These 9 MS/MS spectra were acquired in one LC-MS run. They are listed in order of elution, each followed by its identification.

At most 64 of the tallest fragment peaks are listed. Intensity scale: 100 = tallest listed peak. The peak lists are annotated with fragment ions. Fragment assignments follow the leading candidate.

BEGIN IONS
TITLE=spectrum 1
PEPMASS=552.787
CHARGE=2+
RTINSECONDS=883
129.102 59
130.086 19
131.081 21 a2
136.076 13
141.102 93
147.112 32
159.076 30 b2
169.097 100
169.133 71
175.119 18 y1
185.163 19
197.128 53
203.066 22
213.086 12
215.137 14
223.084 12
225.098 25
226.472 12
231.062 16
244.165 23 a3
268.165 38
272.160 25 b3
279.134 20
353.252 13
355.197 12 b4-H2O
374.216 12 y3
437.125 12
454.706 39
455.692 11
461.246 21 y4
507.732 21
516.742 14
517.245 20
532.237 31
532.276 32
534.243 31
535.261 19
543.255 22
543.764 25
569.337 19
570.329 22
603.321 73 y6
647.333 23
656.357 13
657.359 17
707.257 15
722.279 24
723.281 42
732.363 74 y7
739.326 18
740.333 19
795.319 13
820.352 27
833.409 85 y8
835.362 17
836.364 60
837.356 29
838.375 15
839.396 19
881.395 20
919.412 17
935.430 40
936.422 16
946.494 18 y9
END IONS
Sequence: SALTEAASAQR
Estimated confidence: 99%
Cleavages seen: 7 of 10
Order not fixed by the main ion series: S1-A2, A9-Q10

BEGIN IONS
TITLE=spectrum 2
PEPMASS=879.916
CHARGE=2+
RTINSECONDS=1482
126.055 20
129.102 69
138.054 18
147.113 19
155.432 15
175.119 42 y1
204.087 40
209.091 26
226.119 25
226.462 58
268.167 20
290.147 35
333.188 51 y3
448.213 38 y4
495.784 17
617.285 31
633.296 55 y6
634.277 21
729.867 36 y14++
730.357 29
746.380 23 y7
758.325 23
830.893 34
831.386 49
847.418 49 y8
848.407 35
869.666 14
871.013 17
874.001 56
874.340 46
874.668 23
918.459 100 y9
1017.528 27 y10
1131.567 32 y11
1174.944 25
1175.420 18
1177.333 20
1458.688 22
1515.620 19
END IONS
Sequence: ANDPTENVATIANN[Deamidated]GTR
Estimated confidence: 98%
Cleavages seen: 10 of 16
Order not fixed by the main ion series: A1-D3, P4-E6, A12-N13, G15-T16

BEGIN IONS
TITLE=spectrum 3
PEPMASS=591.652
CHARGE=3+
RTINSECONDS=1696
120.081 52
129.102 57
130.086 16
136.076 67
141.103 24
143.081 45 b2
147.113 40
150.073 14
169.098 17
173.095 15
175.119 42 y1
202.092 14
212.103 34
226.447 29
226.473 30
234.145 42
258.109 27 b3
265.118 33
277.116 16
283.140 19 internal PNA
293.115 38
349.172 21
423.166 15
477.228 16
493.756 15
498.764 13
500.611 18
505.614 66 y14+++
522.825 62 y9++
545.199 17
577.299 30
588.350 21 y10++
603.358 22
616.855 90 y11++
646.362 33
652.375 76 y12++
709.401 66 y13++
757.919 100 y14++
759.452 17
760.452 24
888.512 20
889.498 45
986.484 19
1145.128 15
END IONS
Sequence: AADPNAGMPLAVVRPHR isolated at M+1
Estimated confidence: 99%
Cleavages seen: 8 of 16
Order not fixed by the main ion series: P9-H16

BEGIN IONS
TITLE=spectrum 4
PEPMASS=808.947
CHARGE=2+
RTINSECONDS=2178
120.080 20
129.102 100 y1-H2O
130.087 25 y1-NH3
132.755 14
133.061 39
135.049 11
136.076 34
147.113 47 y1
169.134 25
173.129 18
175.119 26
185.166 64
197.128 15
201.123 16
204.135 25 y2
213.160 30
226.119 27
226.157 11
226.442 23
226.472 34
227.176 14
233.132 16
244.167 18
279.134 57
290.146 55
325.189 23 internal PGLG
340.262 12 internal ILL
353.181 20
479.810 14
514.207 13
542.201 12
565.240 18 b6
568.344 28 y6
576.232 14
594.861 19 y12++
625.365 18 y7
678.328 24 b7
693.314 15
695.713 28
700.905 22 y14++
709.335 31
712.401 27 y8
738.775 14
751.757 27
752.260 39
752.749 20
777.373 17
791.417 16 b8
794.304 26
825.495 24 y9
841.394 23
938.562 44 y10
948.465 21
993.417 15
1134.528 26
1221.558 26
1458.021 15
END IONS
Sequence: GGTPDHILLSGPPGLGK isolated at M+1
Estimated confidence: 99%
Cleavages seen: 10 of 16
Order not fixed by the main ion series: G1-T3, P4-D5, P12-L15

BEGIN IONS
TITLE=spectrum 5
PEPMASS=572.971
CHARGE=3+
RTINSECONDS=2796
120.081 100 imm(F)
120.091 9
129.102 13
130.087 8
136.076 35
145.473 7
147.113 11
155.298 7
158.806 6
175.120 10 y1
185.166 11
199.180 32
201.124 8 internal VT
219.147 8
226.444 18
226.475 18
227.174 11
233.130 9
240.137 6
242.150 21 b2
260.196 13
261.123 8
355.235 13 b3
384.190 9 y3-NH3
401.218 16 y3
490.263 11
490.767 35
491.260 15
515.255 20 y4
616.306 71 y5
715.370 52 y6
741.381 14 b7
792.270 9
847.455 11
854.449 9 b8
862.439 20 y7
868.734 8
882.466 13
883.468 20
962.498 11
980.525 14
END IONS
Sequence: IQLVGDDLFVTNPER isolated at M+1
Estimated confidence: 99%
Cleavages seen: 9 of 14
Order not fixed by the main ion series: I1-Q2, V4-D7, P13-E14

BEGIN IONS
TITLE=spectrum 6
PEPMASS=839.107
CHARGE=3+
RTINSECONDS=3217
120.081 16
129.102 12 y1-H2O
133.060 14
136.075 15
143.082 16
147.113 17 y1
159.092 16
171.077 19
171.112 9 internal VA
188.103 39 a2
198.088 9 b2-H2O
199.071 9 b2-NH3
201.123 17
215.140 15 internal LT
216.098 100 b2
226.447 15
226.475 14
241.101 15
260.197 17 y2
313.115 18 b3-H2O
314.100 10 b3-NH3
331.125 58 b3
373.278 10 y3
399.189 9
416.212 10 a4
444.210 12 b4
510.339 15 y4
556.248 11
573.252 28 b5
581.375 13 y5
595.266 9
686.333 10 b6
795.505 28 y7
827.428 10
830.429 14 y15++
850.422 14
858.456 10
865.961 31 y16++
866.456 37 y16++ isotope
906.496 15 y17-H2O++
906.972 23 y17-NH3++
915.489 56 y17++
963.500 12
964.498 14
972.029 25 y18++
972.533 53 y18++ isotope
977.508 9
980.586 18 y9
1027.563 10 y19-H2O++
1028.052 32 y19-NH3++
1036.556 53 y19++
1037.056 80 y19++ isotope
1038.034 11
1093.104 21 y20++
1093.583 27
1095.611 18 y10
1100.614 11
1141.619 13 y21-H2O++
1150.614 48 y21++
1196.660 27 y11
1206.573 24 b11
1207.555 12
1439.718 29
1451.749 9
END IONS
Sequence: NTDIEIVAVNDLTDNATLAHLLK and a sodium ion in place of a proton (+21.982 Da), position not fixed by the fragments
Estimated confidence: 90%

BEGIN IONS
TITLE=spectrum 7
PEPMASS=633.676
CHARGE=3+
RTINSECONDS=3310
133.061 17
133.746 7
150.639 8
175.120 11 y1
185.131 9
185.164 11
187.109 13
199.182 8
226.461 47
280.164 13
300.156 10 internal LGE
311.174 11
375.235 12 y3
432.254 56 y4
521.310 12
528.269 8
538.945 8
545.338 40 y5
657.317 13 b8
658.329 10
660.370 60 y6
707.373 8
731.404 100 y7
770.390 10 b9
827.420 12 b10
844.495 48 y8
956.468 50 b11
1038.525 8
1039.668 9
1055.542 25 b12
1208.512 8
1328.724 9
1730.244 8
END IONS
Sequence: IGAGAADTLGEVIADLGISR
Estimated confidence: 99%
Cleavages seen: 11 of 19
Order not fixed by the main ion series: I1-T8, I18-S19

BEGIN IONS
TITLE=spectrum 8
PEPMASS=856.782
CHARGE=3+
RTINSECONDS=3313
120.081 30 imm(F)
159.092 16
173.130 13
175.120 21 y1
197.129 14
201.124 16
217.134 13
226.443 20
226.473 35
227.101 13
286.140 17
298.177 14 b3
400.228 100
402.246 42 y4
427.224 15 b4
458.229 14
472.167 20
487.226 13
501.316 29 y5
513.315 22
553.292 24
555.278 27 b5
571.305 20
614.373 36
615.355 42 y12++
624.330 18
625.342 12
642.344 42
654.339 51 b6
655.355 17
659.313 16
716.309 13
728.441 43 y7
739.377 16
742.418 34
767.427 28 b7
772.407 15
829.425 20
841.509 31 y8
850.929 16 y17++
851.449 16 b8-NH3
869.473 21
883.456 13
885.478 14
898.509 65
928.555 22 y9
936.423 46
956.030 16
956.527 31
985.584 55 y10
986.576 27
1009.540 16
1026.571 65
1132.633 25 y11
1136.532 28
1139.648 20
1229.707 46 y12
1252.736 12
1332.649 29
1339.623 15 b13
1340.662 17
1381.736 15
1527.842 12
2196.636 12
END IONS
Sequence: PSLEQVLTGPSDDPFGSLNLVGGLR
Estimated confidence: 99%
Cleavages seen: 15 of 24
Order not fixed by the main ion series: P1-L3, G9-D13, N19-L20, G22-L24

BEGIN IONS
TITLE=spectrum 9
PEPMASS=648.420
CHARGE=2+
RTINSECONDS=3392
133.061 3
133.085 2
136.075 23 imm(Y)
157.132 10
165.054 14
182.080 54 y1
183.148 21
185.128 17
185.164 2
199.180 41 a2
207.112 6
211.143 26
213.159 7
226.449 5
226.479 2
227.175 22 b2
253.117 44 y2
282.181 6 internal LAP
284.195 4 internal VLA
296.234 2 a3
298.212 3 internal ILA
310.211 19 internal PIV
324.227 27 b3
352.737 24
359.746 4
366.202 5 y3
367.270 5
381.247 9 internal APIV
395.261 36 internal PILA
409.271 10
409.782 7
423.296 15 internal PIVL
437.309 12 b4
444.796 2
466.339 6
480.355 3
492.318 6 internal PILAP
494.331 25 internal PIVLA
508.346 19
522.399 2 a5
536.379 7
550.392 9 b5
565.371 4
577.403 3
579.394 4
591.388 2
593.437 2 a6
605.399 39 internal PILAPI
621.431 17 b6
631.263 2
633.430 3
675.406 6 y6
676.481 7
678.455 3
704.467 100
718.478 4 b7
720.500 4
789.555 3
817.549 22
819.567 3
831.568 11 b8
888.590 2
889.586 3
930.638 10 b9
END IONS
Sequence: LLPILAPIVLAY
Estimated confidence: 99%
Cleavages seen: 10 of 11
Order not fixed by the main ion series: none

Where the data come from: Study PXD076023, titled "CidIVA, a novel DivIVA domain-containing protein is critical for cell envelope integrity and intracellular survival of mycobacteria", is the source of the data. Recorded for this sample: organism: Mycobacterium smegmatis; material: cell lysate immunoprecipitate; treatment: anti-FLAG pull-down; time: 12 h growth. Digestion protease: trypsin. Run on orbitrap, fragmented with HCD.